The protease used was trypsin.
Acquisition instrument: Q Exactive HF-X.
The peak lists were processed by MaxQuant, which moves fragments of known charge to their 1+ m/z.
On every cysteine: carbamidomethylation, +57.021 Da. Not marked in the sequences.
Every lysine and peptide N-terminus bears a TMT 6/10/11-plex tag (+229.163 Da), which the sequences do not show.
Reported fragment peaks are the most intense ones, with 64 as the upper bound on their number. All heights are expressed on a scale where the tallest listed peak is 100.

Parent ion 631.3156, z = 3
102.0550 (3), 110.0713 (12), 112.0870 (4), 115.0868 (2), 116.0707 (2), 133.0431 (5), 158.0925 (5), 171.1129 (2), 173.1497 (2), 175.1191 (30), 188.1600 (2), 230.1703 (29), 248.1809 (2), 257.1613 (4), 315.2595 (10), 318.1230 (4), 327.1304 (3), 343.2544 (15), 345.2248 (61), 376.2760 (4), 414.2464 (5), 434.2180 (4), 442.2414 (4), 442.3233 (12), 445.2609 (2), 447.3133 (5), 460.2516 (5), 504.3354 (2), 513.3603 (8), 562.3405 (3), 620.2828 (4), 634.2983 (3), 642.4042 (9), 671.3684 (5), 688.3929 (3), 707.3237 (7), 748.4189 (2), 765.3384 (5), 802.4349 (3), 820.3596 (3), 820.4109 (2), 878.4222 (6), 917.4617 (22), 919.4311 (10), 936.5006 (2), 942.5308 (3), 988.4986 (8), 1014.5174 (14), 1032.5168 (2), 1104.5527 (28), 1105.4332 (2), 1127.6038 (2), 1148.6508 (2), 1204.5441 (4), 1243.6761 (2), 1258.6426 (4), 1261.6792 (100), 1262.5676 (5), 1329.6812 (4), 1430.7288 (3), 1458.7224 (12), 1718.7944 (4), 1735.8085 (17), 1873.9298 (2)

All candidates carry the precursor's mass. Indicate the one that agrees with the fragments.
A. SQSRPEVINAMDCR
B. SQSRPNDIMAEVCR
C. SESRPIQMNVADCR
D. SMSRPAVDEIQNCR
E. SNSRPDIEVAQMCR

SQSRPNDIMAEVCR, option B.

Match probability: 0.99
Fragment ions: 175.1191 y1; 434.2180 y3; 634.2983 y5; 765.3384 y6; 878.4222 y7; 1204.5441 y10; 445.2609 b2; 688.3929 b4; 1014.5174 b7; 1127.6038 b8; 1258.6426 b9; 1329.6812 b10; 1458.7224 b11; 158.0925 y1-NH3; 318.1230 y2-NH3; 671.3684 b4-NH3; 1430.7288 a11; 102.0550 immonium E; 112.0870 immonium R-NH3; 133.0431 immonium C(cam); 230.1703 cleaved tag